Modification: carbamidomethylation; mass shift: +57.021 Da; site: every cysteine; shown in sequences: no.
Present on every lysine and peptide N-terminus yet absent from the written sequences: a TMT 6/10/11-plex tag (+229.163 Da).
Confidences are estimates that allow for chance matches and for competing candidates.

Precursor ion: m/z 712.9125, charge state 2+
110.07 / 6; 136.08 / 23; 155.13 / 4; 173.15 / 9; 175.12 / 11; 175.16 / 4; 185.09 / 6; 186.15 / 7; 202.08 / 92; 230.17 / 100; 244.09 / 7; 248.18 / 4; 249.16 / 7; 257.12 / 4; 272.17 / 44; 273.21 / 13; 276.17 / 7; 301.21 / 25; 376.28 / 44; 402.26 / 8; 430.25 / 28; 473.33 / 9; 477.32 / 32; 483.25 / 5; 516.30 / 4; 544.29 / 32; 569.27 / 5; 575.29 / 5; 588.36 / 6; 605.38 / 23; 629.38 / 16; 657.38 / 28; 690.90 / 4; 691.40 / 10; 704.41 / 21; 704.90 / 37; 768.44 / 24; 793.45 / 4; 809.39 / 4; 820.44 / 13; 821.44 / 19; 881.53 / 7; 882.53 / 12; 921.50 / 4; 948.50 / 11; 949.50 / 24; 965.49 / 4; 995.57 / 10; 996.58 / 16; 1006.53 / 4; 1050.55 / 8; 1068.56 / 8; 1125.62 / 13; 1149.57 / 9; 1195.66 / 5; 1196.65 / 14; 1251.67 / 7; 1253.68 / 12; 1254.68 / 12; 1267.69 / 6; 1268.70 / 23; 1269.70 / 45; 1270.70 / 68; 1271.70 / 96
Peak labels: y1 (376.28) | y2 (477.32) | y3 (605.38) | y4 (768.44) | y5 (881.53) | y6 (995.57) | b1 (301.21) | b2 (430.25) | b3 (544.29) | b4 (657.38) | b5 (820.44) | b6 (948.50) | y3-NH3 (588.36) | a1 (273.21) | a2 (402.26) | a3 (516.30) | a4 (629.38) | imm(Y) (136.08) | tag ion (230.17)
Call: AENLYQTK (prob. 99%)
Chemical formula: C58[13C]8H107N13[15N]2O19
Share of listed intensity explained: 38%
Termini: one end was not made by the enzyme

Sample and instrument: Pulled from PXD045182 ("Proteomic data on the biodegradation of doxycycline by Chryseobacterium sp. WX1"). This one is from Chryseobacterium sp. P567. The sample: strain: WX1; material: cells; time: 24 h; medium: doxycycline degradation medium. Digestion: trypsin. Spectra from Orbitrap Exploris 480, fragmentation method HCD.